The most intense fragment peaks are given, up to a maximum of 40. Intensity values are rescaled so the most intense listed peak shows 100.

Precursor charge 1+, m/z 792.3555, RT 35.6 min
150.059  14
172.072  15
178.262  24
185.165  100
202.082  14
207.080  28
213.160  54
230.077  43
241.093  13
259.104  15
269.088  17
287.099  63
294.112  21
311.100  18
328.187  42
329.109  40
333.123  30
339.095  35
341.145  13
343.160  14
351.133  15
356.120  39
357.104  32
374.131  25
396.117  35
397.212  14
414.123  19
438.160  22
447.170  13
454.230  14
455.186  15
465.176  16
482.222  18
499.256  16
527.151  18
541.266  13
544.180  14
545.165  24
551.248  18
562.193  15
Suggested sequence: VIDNGSGM
Assignment confidence: near certain, 99%
Other possibilities: n/a
Modifications: none
Chemical formula: C31H53N9O13S
Calculated monoisotopic mass: 791.3484 Da
Precursor error: -0.2 ppm
Residues whose order the peaks leave open: V1-I2
Marked peaks:
- 150.059: y1
- 207.080: y2
- 294.112: y3
- 351.133: y4
- 465.176: y5
- 213.160: b2
- 328.187: b3
- 499.256: b5
- 333.123: y4-H2O
- 447.170: y5-H2O
- 562.193: y6-H2O
- 482.222: b5-NH3
- 185.165: a2
- 202.082: int(GSG)
- 241.093: int(NGS-H2O)
- 259.104: int(NGS)
- 287.099: int(DNG)
- 343.160: int(IDN)
- 374.131: int(DNGS)

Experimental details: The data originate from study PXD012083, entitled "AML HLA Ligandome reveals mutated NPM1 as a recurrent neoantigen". The biological source of the sample is Homo sapiens. Conditions of this sample: clinical group: acute myeloid leukemia; extract: HLA-bound peptides (immunoprecipitation). No protease was used to prepare these peptides. Precursors were fragmented using HCD.